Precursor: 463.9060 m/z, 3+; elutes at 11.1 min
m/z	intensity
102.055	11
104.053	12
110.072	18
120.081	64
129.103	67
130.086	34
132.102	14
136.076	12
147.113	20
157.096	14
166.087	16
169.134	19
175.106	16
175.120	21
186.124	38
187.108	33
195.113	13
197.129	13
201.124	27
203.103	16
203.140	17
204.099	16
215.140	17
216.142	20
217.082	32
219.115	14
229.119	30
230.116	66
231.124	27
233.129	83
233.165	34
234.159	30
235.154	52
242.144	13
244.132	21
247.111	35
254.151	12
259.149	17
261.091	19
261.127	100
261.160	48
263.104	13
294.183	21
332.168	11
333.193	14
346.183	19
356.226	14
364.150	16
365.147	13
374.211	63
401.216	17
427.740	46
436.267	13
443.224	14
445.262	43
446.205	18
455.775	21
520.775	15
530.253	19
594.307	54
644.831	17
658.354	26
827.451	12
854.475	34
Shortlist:
- TTFDAPVKEPER - near certain
Mods: none
Elemental formula: C61H96N16O21
Theoretical neutral mass: 1388.6936 Da
Precursor mass error: +1.9 ppm
Intensity explained: 22%
Cleavages seen: 8 of 11
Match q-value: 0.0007
Source protein: Aldehyde:ferredoxin oxidoreductase (SAMN02745219_01163, A0A1M6EA57)
Order not fixed by the main ion series: D4-A5, P6-V7, P10-E11
Fragment annotation:
mz,ion
102.055,immonium E
120.081,immonium F
175.106,a_2
175.120,y_1
203.103,b_2
364.150,int TFD
401.216,y_3
427.740,y_7^2
520.775,y_9^2
530.253,y_4
594.307,y_10^2
644.831,y_11^2
658.354,y_5
854.475,y_7

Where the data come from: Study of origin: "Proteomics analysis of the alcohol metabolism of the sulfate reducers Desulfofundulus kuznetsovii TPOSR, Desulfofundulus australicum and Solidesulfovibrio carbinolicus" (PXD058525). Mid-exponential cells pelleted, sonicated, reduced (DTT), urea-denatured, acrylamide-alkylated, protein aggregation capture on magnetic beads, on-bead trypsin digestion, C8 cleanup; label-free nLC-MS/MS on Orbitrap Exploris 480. Sample details: organism: Desulfofundulus kuznetsovii; strain: TPOSR; material: cells; genotype: wild type; treatment: electron donor: butanol; dose: 5 mM; medium: sulfate basal medium with cobalt and vitamin B12; time: mid-exponential phase; setting: 55 °C. Digestion: trypsin. Fragmentation: HCD; instrument: Orbitrap Exploris 480.